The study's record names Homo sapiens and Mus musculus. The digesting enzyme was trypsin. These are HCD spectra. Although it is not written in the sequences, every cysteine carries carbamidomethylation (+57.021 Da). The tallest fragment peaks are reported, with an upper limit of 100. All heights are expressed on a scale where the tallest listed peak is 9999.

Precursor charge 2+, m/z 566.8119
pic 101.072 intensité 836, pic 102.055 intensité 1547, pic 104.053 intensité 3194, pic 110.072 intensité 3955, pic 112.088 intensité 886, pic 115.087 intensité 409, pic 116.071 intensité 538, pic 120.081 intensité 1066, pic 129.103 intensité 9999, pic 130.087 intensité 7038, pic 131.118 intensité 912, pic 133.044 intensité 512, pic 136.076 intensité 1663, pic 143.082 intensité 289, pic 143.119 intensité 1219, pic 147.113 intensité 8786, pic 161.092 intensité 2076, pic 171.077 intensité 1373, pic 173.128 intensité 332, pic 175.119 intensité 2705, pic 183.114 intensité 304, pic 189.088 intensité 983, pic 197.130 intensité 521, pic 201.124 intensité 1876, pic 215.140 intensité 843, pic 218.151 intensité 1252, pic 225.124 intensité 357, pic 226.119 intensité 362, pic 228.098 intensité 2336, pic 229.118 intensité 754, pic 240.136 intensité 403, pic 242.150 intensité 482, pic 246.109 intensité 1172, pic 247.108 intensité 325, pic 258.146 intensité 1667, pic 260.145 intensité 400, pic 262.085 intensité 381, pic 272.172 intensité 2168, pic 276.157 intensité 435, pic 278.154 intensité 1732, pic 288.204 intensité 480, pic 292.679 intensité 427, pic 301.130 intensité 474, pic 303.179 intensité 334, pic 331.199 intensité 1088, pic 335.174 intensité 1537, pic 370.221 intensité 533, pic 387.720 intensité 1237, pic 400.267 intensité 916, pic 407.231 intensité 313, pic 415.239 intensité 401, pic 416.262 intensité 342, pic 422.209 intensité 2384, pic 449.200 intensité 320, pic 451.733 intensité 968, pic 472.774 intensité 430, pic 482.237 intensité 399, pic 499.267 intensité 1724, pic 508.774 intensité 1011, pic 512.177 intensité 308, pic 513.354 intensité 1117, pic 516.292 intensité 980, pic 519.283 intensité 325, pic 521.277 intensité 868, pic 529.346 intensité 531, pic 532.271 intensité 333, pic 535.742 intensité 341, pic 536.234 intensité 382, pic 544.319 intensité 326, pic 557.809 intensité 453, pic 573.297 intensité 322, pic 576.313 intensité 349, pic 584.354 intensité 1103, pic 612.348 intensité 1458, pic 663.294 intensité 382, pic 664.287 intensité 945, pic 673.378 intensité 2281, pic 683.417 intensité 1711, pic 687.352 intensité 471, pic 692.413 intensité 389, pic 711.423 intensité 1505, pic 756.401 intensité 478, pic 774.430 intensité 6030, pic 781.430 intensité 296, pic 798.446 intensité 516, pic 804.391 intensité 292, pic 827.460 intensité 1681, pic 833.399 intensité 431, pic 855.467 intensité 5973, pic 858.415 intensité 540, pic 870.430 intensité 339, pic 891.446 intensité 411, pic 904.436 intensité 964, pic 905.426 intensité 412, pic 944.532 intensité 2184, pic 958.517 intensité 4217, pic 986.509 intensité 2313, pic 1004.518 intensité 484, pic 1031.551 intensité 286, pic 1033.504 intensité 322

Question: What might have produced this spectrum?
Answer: TSGITCIKPR
Conf.: 99%
Alternative assignments: n/a

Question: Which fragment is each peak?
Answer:
112.088  imm. R-NH3
133.044  imm. C(cam)
161.092  a2
171.077  b2-H2O
175.119  y1
189.088  b2
228.098  b3-H2O
240.136  internal-SGI-H2O
246.109  b3
258.146  internal-SGI
272.172  y2
387.720  y6 2+
400.267  y3
472.774  y8 2+
513.354  y4
516.292  y9 2+
557.809  precursor-H2O 2+
673.378  y5
774.430  y6
944.532  y8
958.517  b9
1031.551  y9
Likely co-fragmented peptide: VNREIVSGMK (2+), giving y1 147.113, y2 278.154, y3 335.174, b3 370.221, y4 422.209, b4 499.267, y5 521.277, b5 612.348, b7 798.446, b8 855.467, b9 986.509